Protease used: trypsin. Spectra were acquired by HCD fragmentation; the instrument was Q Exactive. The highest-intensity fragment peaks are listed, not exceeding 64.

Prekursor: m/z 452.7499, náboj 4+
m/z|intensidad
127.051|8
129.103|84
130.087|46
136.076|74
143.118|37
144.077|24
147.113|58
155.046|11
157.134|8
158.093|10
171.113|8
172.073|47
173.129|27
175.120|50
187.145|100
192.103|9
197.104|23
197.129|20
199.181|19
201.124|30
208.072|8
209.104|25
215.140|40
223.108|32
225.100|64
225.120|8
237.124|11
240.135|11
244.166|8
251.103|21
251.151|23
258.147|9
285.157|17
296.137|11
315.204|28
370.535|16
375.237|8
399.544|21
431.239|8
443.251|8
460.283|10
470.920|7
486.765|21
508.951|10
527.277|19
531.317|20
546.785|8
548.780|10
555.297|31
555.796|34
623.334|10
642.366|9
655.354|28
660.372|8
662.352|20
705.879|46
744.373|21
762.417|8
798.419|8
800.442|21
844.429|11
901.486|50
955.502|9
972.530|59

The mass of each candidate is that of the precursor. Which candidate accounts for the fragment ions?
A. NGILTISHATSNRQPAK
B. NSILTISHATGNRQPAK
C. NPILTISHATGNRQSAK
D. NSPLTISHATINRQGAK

A, NGILTISHATSNRQPAK.

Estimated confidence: firm, 99%
Interpreted peaks:
mz,ion
147.113,y1
315.204,y3
800.442,y7
901.486,y8
972.530,y9
486.765,y9^2+
555.297,y10^2+
370.535,y10^3+
399.544,y11^3+
655.354,y12^2+
705.879,y13^2+
470.920,y13^3+
762.417,y14^2+
172.073,b2
285.157,b3
129.103,y1-H2O
130.087,y1-NH3
201.124,y2-NH3
955.502,y9-NH3
546.785,y10-NH3^2+
155.046,b2-NH3
144.077,a2
296.137,internal-SHA
555.796,y10^2+ 13C